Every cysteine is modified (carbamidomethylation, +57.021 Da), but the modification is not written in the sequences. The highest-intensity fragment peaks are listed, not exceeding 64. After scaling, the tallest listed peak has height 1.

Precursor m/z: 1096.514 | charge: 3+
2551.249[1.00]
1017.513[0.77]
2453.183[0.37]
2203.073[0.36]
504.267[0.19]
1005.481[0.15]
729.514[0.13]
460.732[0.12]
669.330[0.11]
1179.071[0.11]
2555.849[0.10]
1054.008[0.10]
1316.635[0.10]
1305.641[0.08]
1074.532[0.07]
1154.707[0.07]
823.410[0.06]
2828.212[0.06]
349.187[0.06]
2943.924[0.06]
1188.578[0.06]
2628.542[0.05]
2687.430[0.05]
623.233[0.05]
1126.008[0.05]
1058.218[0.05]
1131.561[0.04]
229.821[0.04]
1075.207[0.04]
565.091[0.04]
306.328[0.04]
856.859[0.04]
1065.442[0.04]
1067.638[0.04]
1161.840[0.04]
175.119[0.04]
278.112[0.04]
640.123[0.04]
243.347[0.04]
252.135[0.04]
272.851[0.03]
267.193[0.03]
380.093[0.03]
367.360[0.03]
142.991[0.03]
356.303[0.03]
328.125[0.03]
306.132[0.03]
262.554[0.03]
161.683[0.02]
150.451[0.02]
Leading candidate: [+42.0106]-SDYNTGGPPPGPPPPAGGGGGAAGAGGGPPPGPPGAGDR (confidence 0.90)
Modified residues: acetylation on the N-terminus; Elemental formula: C141H207N43O49; Calculated mass: 3286.5028 Da; Share of listed intensity explained: 57%; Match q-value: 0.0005; Protein's organism: Mus musculus; Neutral mass: 3286.520 Da; Residues the ladder does not order: S1-T5, P10-G11, P12-A23, G24-A25, P31-G32, P33-D38
Peak labels: 2551.249 y32, 1017.513 y11, 2203.073 y28, 460.732 y10^2, 669.330 y7, 1179.071 y30^2, 1316.635 y16, 1074.532 y12, 823.410 y9, 349.187 internal GPPP, 1188.578 y14, 623.233 b5, 1131.561 y13, 175.119 y1, 278.112 internal YN, 252.135 internal GPP

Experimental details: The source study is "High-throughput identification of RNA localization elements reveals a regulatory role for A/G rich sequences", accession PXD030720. Taxon: Mus musculus. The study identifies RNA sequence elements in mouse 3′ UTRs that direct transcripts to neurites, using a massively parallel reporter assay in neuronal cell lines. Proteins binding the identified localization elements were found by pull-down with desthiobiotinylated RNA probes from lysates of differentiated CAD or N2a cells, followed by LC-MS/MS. Conditions of this sample: material: RNA pull-down eluate from differentiated neuronal cell lysate; extract: desthiobiotinylated RNA affinity purification. The protease here was trypsin. The spectra were recorded on Q Exactive HF. The peak lists were processed by MaxQuant, which moves fragments of known charge to their 1+ m/z.